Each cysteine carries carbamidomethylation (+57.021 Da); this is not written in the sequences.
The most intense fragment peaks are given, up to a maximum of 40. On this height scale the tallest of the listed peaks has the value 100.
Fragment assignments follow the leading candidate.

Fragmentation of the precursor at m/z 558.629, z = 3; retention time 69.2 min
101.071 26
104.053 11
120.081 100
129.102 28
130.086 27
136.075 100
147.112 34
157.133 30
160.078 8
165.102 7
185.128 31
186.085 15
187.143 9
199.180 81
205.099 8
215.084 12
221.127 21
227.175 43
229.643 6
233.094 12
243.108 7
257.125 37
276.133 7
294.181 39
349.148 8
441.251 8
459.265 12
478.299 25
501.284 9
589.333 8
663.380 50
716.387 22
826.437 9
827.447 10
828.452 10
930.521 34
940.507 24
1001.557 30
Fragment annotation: {"y1": 147.112, "y2": 294.181, "y4": 478.299, "y6": 663.380, "y7": 826.437, "b2": 227.175, "b4": 459.265, "y1-H2O": 129.102, "y1-NH3": 130.086, "y5-NH3": 589.333, "b4-H2O": 441.251, "b6-H2O": 716.387, "a2": 199.180, "int(AL-CO)": 157.133, "int(AL)": 185.128, "int(GQ)": 186.085, "int(MT-CO)": 205.099, "int(MT-H2O)": 215.084, "int(MT)": 233.094, "int(QN)": 243.108, "int(GQA)": 257.125, "int(FQ)": 276.133, "int(YGQ)": 349.148, "immonium Q": 101.071, "immonium M": 104.053, "immonium F": 120.081, "immonium Y": 136.075}
Putative peptide: LIMTFQNYGQALFK - 0.99
Molecular formula: C79H120N18O20S; Theoretical neutral mass: 1672.8647 Da; Share of listed intensity explained: 83%; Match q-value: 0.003; From protein: Extracellular serine/threonine protein kinase FAM20C (FAM20C, Q8IXL6); Organism: Homo sapiens; Measured neutral mass: 1672.865 Da

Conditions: Organism of origin: Homo sapiens. The sample: strain: HepG2; material: cells; genotype: FLAG-tagged Fam20C overexpression; extract: anti-FLAG immunoprecipitation, in-gel digest. Proteins were proteolysed with trypsin. MS/MS on Q Exactive, fragmentation by HCD.